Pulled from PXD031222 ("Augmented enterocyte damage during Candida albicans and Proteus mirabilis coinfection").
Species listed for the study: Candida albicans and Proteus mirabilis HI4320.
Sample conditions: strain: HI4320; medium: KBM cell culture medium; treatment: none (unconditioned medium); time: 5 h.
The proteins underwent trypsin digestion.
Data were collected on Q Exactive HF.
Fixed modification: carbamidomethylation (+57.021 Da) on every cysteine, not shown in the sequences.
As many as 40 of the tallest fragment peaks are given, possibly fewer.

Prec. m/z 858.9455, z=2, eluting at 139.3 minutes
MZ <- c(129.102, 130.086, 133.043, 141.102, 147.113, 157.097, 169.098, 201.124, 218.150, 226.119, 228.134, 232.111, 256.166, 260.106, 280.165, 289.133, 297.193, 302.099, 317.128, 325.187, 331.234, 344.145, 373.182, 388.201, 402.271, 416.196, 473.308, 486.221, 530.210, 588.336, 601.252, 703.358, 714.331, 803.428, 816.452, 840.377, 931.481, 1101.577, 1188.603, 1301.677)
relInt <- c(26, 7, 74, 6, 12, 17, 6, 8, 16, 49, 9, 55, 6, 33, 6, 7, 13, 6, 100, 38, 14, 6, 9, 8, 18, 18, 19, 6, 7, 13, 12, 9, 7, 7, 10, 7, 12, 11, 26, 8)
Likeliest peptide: GVCVISGIDLDDAALAK
Confidence: 0.99
Modifications: only the fixed ones
Calculated monoisotopic mass: 1715.8764 Da
Precursor error: +0.0 ppm
Intensity explained: 74%
Protein: Uncharacterized protein YciH (PMI1312, B4EW03)
Taxon: Proteus mirabilis
Residues the ladder does not order: G1-V2, G7-I8
Fragment ions:
a2: 129.102
y1-NH3: 130.086
immonium C(cam): 133.043
y1: 147.113
b2: 157.097
y2-NH3: 201.124
y2: 218.150
int. VC-CO: 232.111
int. AAL: 256.166
int. VC: 260.106
a3: 289.133
int. DDA: 302.099
b3: 317.128
y3: 331.234
int. DLD: 344.145
a4: 388.201
y4: 402.271
b4: 416.196
y5: 473.308
y6: 588.336
y7: 703.358
y8: 816.452
y9: 931.481
y11: 1101.577
y12: 1188.603